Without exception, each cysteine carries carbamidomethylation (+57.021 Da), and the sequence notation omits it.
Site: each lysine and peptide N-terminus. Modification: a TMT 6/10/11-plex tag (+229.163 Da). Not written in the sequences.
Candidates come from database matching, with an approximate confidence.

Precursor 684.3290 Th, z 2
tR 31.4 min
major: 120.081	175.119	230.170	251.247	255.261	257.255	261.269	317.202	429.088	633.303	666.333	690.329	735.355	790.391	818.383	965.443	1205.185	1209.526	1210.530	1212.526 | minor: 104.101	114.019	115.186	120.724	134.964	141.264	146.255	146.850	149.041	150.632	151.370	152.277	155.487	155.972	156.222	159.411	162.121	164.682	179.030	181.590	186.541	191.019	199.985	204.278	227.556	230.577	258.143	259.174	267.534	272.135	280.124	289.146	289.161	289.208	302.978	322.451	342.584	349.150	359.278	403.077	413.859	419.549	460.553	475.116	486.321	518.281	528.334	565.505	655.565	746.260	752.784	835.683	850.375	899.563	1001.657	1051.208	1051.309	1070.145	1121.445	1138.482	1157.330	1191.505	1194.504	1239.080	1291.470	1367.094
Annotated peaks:
- 175.119: y1
- 289.161: y2
- 735.355: y6
- 850.375: y7
- 317.202: b1
- 518.281: b4
- 633.303: b5
- 690.329: b6
- 818.383: b7
- 965.443: b8
- 272.135: y2-NH3
- 289.208: a1
- 790.391: a7
- 120.081: imm F
- 230.170: whole tag
Hits:
- SSGGDGQFNNR (99%)
PTMs: only the fixed ones
Formula: C52[13C]4H87N18[15N]O21
Theoretical neutral mass: 1366.6428 Da
Precursor error: +0.4 ppm
Matched intensity: 25%
Bond coverage: 8 of 10
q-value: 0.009
Source protein: Elongation factor 1-delta (MGAL_10B031759, A0A8B6E013)
Protein positions: 68-78
Species: Mytilus galloprovincialis
Measured neutral mass: 1366.643 Da
Cleavage: one end was not made by the enzyme
Order taken from the database: S2-G4

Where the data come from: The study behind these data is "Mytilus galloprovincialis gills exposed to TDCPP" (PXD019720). Material from Mytilus galloprovincialis was analysed. Conditions of this sample: run type: fraction series; material: gills; mixed conditions: control, solvent control (acetone) and TDCPP 10 µg/L at 7 and 28 days; extract: high pH reversed-phase peptide fraction; fraction: fraction 2. Digestion was done with trypsin. The spectra were recorded on LTQ Orbitrap Elite.